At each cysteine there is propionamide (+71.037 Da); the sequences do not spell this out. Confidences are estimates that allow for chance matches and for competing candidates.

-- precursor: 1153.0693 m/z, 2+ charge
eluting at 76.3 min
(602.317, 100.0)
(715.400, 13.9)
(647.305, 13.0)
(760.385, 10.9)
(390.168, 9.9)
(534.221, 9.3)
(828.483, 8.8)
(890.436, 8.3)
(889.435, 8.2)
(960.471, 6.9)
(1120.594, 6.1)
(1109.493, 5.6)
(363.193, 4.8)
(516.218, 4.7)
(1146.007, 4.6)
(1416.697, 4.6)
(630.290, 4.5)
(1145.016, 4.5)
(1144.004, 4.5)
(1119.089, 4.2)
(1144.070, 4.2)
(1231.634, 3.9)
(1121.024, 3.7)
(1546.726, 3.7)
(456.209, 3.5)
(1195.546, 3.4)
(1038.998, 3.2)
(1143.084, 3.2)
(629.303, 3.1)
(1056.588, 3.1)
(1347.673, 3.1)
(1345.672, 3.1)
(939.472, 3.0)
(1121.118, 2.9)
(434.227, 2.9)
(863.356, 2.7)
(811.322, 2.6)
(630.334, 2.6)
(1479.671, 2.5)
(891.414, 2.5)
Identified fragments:
363.193	y(3) +SEK
434.227	y(4) +A
602.317	y(6) +PA
715.400	y(7) +I
828.483	y(8) +L
1056.588	y(10) +DI
1345.672	y(12) +DC
1416.697	y(13) +A
390.168	b(3) +PYE
534.221	b(5) +GS
647.305	b(6) +I
760.385	b(7) +L
889.435	b(8) +E
960.471	b(9) +A
629.303	b(6)-H2O
1144.070	precursor-H2O 2+
456.209	internal PAASE
890.436	b(8) isotope
Putative peptide: PYEGSILEADCDILIPAASEK, probability 99%
Calculated mass: 2304.1195 Da
Matched intensity: 73%
Cleavages seen: 12 of 20
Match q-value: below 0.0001
Source protein: Glutamate dehydrogenase 1, mitochondrial (GLUD1, P00367)
Organism: Homo sapiens

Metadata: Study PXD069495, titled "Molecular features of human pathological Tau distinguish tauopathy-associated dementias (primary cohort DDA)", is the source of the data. The sample was prepared from Homo sapiens. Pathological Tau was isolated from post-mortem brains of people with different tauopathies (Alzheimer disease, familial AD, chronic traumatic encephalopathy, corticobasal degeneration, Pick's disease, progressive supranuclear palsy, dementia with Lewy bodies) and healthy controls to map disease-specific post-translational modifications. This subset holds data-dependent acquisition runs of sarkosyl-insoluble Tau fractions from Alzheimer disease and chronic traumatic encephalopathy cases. The digestion used trypsin. MS instrument: timsTOF Pro.